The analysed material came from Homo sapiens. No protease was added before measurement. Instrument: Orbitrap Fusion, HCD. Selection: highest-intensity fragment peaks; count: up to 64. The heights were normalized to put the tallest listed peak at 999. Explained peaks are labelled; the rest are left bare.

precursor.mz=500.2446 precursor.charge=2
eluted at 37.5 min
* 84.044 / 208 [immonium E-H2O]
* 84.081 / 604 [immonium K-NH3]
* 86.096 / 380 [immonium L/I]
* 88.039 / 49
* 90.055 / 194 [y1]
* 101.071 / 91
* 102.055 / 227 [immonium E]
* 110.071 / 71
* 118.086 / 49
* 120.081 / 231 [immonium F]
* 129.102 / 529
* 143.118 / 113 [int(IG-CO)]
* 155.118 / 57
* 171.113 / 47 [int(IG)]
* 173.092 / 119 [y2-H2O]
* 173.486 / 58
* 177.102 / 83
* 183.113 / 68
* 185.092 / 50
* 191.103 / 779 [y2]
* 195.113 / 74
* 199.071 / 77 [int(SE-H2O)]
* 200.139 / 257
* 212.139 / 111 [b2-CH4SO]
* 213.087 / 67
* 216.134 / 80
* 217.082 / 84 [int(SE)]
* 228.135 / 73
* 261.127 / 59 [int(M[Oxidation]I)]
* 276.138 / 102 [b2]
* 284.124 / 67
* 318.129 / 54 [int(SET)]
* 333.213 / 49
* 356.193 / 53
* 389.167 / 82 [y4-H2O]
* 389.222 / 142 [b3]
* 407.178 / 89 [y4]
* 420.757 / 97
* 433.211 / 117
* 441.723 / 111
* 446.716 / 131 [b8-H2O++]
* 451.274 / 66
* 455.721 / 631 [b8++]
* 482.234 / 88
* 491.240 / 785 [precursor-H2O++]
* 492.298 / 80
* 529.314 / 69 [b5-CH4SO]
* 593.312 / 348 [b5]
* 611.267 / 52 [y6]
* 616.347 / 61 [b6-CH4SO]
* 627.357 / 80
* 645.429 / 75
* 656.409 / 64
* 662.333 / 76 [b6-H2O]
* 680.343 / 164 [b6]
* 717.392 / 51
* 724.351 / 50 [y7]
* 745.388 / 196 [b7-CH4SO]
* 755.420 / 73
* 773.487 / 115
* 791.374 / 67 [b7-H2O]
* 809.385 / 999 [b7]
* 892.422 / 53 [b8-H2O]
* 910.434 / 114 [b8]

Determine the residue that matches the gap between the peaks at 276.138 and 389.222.
Taking the difference yields 113.084, in agreement with leucine or isoleucine (L/I), residue mass 113.084.

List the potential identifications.
KM[Oxidation]IGFSETA
Conf.: 99%
Alternative assignments: none
Probably co-isolated: NLQKALSKV (2+), giving 118.086 y1, 228.135 b2, 333.213 y3, 356.193 b3, 645.429 y6, 773.487 y7